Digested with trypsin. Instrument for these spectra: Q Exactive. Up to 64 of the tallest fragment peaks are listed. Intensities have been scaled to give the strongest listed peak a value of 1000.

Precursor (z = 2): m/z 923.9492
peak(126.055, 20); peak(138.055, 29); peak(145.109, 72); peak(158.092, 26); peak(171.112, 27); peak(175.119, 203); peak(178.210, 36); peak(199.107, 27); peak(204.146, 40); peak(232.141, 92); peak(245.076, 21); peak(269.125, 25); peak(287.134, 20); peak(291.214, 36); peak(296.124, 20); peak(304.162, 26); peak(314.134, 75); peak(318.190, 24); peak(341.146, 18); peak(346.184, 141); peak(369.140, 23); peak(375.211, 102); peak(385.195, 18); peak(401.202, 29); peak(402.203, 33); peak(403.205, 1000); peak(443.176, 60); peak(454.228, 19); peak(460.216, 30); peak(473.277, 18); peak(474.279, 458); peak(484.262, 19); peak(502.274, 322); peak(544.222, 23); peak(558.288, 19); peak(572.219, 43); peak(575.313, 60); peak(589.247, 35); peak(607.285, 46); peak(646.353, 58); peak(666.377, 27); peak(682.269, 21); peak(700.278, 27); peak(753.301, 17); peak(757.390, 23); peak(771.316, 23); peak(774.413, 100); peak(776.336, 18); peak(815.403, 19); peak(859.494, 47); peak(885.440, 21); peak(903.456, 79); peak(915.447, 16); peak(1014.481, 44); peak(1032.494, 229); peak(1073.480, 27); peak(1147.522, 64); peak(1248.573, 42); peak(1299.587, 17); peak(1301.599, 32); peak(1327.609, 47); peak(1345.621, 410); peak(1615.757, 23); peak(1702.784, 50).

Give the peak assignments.
175.119: y1 +R
304.162: y2 +E
575.313: y5 +TGL
646.353: y6 +A
774.413: y7 +Q
903.456: y8 +E
1032.494: y9 +E
1147.522: y10 +D
1248.573: y11 +T
1345.621: y12 +P
1615.757: y16
232.141: b1 +(+144.10)-S
346.184: b3 +GG
403.205: b4 +G
502.274: b5 +V
815.403: b8 +PTD
1073.480: b10 +EE
158.092: y1-NH3
287.134: y2-NH3
558.288: y5-NH3
757.390: y7-NH3
885.440: y8-H2O
1014.481: y9-H2O
1327.609: y12-H2O
385.195: b4-H2O
484.262: b5-H2O
204.146: a1
318.190: a3
375.211: a4
474.279: a5
171.112: int GL
199.107: int PT
245.076: int DE
296.124: int PTD-H2O
314.134: int PTD
401.202: int TGLE
443.176: int PTDE
572.219: int PTDEE
700.278: int PTDEEQ
145.109: intact tag

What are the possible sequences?
* (+144.10)-SGGGVPTDEEQATGLER [0.99]

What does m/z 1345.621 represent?
m/z 1345.621: y12, the last 12 residues (PTDEEQATGLER), charge 1+.

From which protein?
Cytochrome c oxidase subunit 5B, mitochondrial (Cox5b, P19536), residues 32 to 48; number of other genes with the same peptide: 1.

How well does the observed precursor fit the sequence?
theoretical_mz=923.9486; error=+0.7 ppm.

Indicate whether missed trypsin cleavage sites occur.
No missed sites.